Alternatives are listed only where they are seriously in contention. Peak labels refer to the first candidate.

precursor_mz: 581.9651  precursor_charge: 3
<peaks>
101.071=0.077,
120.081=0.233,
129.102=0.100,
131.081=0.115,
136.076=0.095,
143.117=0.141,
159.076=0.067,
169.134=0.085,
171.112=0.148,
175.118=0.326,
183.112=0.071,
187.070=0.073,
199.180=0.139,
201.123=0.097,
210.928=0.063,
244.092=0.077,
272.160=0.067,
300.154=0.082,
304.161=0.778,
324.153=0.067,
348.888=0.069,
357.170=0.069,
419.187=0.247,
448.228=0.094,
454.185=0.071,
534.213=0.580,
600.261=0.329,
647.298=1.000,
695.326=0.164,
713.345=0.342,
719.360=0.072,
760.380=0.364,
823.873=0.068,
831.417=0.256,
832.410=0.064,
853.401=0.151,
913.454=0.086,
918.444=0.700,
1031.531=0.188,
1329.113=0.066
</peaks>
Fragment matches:
175.118  y1 +R
304.161  y2 +E
419.187  y3 +D
534.213  y4 +D
647.298  y5 +I
324.153  y5++
760.380  y6 +L
831.417  y7 +A
918.444  y8 +S
1031.531  y9 +L
171.112  b2 +LG
300.154  b3 +E
357.170  b4 +G
600.261  b6 +DQ
713.345  b7 +L
913.454  b9 +LS
454.185  b5-H2O
695.326  b7-H2O
143.117  a2
272.160  a3
131.081  int(SA-CO)
159.076  int(SA)
183.112  int(LS-H2O)
187.070  int(GE)
201.123  int(LS)
244.092  int(DQ)
101.071  imm Q
Leading candidate: LGEGDQLLSALIDDER
Conf.: firm
Chemical formula: C73H122N20O29 | Precursor mass error: +2.8 ppm | Explained intensity: 83% | Bonds covered: 13 of 15 | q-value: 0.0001 | Protein: Uncharacterized protein (AXG93_1333s1080, A0A176WRK7) | Protein positions: 352-367 | Order not fixed by the main ion series: L1-G2, D5-Q6

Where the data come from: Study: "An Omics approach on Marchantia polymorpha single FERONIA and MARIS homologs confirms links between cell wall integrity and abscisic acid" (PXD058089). The sample derives from Marchantia polymorpha. Sample conditions: run type: fraction series; material: thallus with rhizoids; pooled conditions: Tak-1, Tak-2, Mpfer-1, Mpmri-1; extract: strong cation exchange fractionation; fraction: SCX fraction 6. Protease for the digest: trypsin. Which instrument and fragmentation? Q Exactive Plus and HCD.